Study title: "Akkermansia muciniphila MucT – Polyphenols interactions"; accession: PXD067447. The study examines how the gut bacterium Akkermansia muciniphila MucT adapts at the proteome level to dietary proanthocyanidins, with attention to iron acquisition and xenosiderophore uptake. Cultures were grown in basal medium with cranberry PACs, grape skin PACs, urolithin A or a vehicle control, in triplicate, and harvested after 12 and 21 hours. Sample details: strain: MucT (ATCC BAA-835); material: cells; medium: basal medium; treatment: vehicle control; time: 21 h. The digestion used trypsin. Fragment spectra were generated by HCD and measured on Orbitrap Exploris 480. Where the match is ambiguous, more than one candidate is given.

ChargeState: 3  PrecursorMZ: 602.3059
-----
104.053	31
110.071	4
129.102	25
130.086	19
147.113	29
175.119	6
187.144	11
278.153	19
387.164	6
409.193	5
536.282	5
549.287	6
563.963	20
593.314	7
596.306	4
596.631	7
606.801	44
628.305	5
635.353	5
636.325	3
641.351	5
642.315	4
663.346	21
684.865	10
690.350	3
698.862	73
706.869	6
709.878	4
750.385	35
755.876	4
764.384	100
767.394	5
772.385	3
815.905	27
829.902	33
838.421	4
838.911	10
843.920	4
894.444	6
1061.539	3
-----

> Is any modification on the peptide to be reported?
No, none.

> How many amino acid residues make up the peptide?
It has 15 residues.

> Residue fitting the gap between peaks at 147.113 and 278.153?
Delta = 131.040; match: methionine (M) (residue mass 131.040).

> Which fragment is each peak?
immonium M 104.053
y1-H2O 129.102
y1-NH3 130.086
y1 147.113
y2 278.153
b3 387.164
y3 409.193
b9^2+ 549.287
y14^3+ 563.963
y5 593.314
p-H2O^3+ 596.306
p-NH3^3+ 596.631
b10^2+ 606.801
b5 628.305
b11^2+ 663.346
b12-NH3^2+ 690.350
b12^2+ 698.862
y12^2+ 709.878
b13-NH3^2+ 755.876
b13^2+ 764.384
y13^2+ 767.394
b14^2+ 829.902

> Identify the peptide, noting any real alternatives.
DRDLQIAREDIAMMK 99%